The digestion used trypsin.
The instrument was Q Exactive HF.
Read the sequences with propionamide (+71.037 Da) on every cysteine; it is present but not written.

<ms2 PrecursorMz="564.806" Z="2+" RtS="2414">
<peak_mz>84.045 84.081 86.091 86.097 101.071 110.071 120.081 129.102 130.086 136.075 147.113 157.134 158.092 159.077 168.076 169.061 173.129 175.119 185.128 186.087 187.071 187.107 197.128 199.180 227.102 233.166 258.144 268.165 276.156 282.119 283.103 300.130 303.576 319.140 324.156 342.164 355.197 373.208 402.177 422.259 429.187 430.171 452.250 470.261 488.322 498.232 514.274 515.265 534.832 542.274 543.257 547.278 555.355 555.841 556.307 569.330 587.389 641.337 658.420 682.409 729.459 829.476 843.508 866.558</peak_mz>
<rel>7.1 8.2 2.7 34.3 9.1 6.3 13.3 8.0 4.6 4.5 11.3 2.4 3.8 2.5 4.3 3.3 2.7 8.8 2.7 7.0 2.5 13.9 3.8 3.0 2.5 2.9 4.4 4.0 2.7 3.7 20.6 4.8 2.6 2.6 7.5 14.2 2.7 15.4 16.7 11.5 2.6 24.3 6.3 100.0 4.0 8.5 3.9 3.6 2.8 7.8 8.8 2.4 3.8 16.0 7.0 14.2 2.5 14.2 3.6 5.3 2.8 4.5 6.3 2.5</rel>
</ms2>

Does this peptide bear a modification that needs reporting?
None to report.

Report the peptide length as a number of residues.
10 residues long.

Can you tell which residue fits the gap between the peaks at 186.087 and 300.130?
The interval measures 114.043 and matches asparagine (N), residue mass 114.043.

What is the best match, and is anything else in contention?
QGNFLVPPEK, probability 99%

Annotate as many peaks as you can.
[(147.113, "y1"), (276.156, "y2"), (373.208, "y3"), (470.261, "y4"), (569.330, "y5"), (682.409, "y6"), (829.476, "y7"), (186.087, "b2"), (300.130, "b3"), (129.102, "y1-H2O"), (130.086, "y1-NH3"), (258.144, "y2-H2O"), (355.197, "y3-H2O"), (452.250, "y4-H2O"), (168.076, "b2-H2O"), (169.061, "b2-NH3"), (282.119, "b3-H2O"), (283.103, "b3-NH3"), (429.187, "b4-H2O"), (430.171, "b4-NH3"), (542.274, "b5-H2O"), (543.257, "b5-NH3"), (641.337, "b6-H2O"), (101.071, "a1"), (158.092, "a2"), (197.128, "int(VP)"), (227.102, "int(PE)"), (319.140, "int(GNF)"), (324.156, "int(PPE)"), (84.045, "imm E-H2O"), (84.081, "imm K-NH3"), (86.097, "imm L/I"), (120.081, "imm F")]
Another precursor seems to contribute: LATNAAVTVLR (2+, m/z 564.84): y1 175.119, b2 185.128, y4 488.322, y5 587.389, y6 658.420, y7 729.459, y8 843.508